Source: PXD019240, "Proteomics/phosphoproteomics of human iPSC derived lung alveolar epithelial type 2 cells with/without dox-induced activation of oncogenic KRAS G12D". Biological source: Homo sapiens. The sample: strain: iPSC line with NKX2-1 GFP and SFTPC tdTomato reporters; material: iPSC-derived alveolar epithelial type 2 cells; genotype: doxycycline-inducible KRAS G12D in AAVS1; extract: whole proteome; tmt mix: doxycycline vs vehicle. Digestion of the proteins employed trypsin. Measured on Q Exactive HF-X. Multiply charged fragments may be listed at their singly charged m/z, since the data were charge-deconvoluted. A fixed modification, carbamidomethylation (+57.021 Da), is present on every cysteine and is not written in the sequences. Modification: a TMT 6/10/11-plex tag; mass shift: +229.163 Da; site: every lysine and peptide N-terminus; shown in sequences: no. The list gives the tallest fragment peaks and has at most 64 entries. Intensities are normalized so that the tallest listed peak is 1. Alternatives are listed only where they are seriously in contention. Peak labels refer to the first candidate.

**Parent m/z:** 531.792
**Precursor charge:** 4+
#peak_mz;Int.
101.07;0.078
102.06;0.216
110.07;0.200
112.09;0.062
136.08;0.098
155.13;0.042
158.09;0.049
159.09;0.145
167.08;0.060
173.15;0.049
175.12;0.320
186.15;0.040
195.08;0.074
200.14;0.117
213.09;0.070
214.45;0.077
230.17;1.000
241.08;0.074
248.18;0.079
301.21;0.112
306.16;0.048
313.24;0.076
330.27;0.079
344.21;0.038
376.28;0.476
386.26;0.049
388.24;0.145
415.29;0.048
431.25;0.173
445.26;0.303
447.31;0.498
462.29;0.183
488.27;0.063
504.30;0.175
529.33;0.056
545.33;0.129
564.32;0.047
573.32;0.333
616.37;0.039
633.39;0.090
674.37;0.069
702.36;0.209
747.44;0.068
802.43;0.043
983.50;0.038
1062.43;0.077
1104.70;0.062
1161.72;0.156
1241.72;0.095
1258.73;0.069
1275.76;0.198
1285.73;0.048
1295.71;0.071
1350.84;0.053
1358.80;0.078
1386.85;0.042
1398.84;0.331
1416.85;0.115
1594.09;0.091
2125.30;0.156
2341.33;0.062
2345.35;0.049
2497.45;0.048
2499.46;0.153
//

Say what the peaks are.
101.07,immonium Q
102.06,immonium E
159.09,immonium W
230.17,tag ion
301.21,b1
376.28,y1
388.24,b2
445.26,b3
447.31,y2
529.33,NGK internal
545.33,a4
573.32,b4
616.37,y3-NH3
633.39,y3
674.37,a5
702.36,b5
747.44,y4
1104.70,y5
1161.72,y6
1258.73,y7-NH3
1275.76,y7
1358.80,y8-CH4SO

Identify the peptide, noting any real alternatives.
  ASGQEM[Oxidation]NGKNWAK (very high, 99%)

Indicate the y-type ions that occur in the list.
y1, y2, y3, y4, y5, y6 and y7.